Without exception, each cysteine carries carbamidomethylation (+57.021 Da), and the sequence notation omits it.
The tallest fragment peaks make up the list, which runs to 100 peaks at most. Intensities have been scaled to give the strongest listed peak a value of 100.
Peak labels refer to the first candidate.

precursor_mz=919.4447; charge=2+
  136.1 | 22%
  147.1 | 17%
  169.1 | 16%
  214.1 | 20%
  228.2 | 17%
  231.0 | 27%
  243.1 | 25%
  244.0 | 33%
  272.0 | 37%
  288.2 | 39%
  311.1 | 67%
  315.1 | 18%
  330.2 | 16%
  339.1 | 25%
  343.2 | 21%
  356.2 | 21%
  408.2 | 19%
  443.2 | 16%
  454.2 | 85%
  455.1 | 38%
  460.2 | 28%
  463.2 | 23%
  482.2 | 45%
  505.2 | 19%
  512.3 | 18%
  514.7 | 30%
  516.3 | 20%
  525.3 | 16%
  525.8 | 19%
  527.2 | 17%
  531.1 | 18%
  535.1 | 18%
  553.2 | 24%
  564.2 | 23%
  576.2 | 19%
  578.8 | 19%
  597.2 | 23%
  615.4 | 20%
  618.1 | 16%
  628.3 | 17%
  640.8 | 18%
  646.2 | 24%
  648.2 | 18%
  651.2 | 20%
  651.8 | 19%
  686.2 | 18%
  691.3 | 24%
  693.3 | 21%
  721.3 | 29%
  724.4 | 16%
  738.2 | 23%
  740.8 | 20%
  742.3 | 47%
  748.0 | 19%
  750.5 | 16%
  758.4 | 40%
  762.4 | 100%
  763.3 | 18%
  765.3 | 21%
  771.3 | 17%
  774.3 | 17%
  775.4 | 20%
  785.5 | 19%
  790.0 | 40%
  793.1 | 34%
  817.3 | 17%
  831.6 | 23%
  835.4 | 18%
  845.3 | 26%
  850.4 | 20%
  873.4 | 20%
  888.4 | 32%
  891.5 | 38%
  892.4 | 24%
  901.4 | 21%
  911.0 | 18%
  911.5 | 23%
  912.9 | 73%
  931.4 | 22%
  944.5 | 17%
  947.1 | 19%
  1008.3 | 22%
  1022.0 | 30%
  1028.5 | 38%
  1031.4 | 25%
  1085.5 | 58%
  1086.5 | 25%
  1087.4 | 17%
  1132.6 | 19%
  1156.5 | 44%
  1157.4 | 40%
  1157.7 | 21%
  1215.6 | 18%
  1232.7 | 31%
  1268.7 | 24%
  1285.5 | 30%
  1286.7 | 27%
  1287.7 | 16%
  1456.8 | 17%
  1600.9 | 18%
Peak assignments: 288.2 y2; 516.3 y4; 615.4 y5; 762.4 y6; 891.5 y7; 1028.5 y8; 514.7 y8 2+; 1085.5 y9; 1156.5 y10; 578.8 y10 2+; 1285.5 y11; 750.5 y13 2+; 339.1 b4; 454.2 b5; 553.2 b6; 597.2 y5-H2O; 873.4 y7-H2O; 535.1 b6-H2O; 311.1 a4; 525.3 a6; 763.3 y6 13C; 892.4 y7 13C; 1086.5 y9 13C; 1157.4 y10 13C; 1286.7 y11 13C
Putative peptide: [Gln->pyro-Glu]-QAGVDVEAGHEFVNNIR [confident, 99%]
PTMs: cyclisation to pyroglutamate on the N-terminus
Protein match: Phosphoribosylformylglycinamidine cyclo-ligase (purM, Q110U7)
Position in protein: 6-22
Protein's organism: Trichodesmium erythraeum
Measured neutral mass: 1836.875 Da

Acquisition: Organism: Trichodesmium erythraeum IMS101. Sample conditions: strain: IMS101. The digest was prepared with trypsin. Instrument = Orbitrap Fusion. Fragment m/z values are accurate only to about 0.5.